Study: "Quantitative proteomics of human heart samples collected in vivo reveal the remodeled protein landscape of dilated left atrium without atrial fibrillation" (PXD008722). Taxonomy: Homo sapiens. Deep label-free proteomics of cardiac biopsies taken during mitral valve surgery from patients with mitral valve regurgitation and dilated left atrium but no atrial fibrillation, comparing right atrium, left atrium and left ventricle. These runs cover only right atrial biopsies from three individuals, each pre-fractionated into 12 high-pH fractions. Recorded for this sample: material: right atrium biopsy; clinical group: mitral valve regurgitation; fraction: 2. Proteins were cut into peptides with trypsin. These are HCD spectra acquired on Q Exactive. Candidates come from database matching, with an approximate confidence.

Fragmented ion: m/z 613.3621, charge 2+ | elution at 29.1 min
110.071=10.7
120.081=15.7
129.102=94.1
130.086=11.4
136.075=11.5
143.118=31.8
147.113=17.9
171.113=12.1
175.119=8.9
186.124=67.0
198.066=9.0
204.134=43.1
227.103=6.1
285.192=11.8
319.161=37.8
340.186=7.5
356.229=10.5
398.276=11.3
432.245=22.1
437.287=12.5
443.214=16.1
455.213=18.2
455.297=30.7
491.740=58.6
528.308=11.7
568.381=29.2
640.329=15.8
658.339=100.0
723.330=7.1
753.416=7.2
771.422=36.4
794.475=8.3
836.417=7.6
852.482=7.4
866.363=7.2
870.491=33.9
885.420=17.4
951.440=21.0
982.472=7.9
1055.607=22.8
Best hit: AVGKVIPELN[Deamidated]GK, confident, 99%
Explained intensity: 78% | Backbone bonds with an ion: 8 of 11 | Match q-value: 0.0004 | Protein: Glyceraldehyde-3-phosphate dehydrogenase (GAPDH, P04406) | Protein positions: 216-227 | Organism: Homo sapiens | Precursor neutral mass: 1224.710 Da
Ions assigned: 658.339 -> y6+, 129.102 -> y1-H2O+, 186.124 -> y2-H2O+, 204.134 -> y2+, 319.161 -> y3+, 771.422 -> y7+, 870.491 -> y8+, 143.118 -> a2+, 455.297 -> b5+, 568.381 -> b6+, 1055.607 -> y10+, 432.245 -> y4+, 455.213 -> internal PELN[Deamidated], 147.113 -> y1+, 640.329 -> y6-H2O+, 437.287 -> b5-H2O+, 171.113 -> b2+, 285.192 -> internal VGK, 528.308 -> y10++, 130.086 -> y1-NH3+, 398.276 -> internal GKVI, 356.229 -> b4+, 794.475 -> b8+, 340.186 -> internal IPE, 852.482 -> y8-H2O+, 753.416 -> y7-H2O+, 227.103 -> internal PE